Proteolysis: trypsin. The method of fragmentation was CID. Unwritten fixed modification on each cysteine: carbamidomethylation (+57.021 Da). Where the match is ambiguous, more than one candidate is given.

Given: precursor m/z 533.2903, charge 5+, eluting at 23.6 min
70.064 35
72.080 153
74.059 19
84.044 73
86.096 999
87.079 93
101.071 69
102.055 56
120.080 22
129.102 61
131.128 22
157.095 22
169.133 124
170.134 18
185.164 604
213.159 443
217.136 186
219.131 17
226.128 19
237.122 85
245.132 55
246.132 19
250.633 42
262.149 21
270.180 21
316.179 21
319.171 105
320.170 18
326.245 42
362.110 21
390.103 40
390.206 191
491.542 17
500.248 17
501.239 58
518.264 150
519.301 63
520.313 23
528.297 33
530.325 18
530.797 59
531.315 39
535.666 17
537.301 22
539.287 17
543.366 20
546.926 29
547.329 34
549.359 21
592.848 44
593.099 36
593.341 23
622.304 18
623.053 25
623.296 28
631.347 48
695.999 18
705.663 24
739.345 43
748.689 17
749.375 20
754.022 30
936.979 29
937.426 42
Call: IVLMPVHTDADIDKIQLEIQAGSR (fairly high)
Formula: C116H196N32O37S
Calculated monoisotopic mass: 2661.4160 Da
Precursor mass error: -0.3 ppm
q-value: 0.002
Neutral mass: 2661.415 Da
Order taken from the database: I1-V2, M4-H7, T8-A10, D11-E18, S23-R24
Ions assigned:
y2 262.149
y3 319.171
y4 390.206
y5 518.264
y6 631.347
y6++ 316.179
y17++ 936.979
b2 213.159
b3 326.245
b10++ 539.287
y5-NH3 501.239
y5-H2O++ 250.633
a2 185.164
internal LM-CO 217.136
internal LM 245.132
imm(P) 70.064
imm(V) 72.080
imm(T) 74.059
imm(E-H2O) 84.044
imm(L/I) 86.096
imm(Q) 101.071
imm(E) 102.055